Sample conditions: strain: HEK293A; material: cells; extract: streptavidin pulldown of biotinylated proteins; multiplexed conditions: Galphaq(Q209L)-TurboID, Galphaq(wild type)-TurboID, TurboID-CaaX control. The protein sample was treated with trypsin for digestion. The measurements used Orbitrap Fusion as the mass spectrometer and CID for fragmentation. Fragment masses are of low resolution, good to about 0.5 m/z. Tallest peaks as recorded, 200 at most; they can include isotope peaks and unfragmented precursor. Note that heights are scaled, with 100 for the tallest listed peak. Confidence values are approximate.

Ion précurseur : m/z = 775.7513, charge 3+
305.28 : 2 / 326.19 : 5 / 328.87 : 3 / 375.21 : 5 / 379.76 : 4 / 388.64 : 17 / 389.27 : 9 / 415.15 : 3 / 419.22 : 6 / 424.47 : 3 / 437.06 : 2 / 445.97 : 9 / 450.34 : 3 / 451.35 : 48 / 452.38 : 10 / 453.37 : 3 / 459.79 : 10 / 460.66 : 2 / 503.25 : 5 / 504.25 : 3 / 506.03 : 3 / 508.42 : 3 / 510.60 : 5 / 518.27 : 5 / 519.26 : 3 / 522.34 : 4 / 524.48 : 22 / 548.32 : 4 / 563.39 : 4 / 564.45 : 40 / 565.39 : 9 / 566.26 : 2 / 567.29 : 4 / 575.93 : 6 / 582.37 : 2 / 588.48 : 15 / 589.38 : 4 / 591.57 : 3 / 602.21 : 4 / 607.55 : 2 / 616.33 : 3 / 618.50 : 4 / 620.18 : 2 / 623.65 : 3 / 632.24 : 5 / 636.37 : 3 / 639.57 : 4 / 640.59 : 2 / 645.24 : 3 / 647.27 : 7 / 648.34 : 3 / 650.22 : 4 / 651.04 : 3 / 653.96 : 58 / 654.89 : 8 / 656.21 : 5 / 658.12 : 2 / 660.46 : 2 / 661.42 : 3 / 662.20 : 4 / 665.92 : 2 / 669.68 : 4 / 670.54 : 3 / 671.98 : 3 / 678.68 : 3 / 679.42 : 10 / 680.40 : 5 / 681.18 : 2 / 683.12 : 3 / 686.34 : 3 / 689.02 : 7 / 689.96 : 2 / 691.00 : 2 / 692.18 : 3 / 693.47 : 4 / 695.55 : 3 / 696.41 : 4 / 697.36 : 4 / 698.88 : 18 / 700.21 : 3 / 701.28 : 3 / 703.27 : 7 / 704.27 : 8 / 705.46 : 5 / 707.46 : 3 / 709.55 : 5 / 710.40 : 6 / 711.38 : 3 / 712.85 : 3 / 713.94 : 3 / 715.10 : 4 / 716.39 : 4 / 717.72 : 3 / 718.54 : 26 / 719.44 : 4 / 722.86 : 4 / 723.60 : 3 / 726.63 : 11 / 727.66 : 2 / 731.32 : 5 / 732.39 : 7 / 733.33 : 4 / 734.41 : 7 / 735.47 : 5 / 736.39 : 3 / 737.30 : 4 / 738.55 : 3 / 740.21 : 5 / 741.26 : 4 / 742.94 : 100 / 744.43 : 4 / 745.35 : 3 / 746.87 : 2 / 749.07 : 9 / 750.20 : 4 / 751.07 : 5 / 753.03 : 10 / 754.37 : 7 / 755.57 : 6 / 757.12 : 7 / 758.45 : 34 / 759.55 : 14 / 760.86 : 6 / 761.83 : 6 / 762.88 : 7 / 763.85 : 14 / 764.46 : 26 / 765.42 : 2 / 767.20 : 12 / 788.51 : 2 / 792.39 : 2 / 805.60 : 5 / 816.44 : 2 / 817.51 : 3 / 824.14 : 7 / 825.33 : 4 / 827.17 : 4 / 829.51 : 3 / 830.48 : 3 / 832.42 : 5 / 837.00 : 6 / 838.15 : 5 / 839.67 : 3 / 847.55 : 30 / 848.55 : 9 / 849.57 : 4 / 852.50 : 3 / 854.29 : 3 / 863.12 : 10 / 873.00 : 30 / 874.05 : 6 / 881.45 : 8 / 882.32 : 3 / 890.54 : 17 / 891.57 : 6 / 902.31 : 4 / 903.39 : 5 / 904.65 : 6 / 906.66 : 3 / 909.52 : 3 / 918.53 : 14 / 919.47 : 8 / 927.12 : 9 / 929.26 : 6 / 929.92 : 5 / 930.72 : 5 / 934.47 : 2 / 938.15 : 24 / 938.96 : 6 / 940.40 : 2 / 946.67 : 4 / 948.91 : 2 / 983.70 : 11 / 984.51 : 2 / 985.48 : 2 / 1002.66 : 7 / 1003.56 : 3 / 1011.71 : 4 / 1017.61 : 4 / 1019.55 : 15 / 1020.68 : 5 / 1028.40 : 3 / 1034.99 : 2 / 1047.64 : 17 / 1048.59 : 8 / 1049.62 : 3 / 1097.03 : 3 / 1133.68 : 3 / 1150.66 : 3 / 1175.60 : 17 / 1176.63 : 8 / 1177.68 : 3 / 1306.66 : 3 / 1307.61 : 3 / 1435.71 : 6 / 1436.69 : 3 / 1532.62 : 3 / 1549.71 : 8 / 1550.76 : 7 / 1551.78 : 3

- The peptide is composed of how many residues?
  A total of 15 residues.

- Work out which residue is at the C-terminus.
  K (lysine).

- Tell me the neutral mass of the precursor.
  2324.232 Da, i.e. (m/z − 1.00728) × 3.

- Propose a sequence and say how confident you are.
  (+304.21)-NVESIAEQMENPDLK(+304.21)
Conf.: 0.99

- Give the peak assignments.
  y1 (451.35) | y2 (564.45) | y3 (679.42) | y5 (890.54) | y5²⁺ (445.97) | y6 (1019.55) | y7 (1150.66) | y9²⁺ (704.27) | b1 (419.22) | b2 (518.27) | b4 (734.41) | b5 (847.55) | b6 (918.53) | b6²⁺ (459.79) | b7 (1047.64) | b7²⁺ (524.48) | b8 (1175.60) | b8²⁺ (588.48) | b9 (1306.66) | b9²⁺ (653.96) | b10 (1435.71) | b10²⁺ (718.54) | b11 (1549.71) | b13²⁺ (881.45) | b14²⁺ (938.15) | y4-H2O (758.45) | y1+i (452.38) | y2+i (565.39) | y3+i (680.40) | y4-H2O+i (759.55) | b5+i (848.55) | y5+i (891.57) | b6+i (919.47) | y6+i (1020.68) | b7+i (1048.59) | b8+i (1176.63) | b10+i (1436.69) | b11+i (1550.76)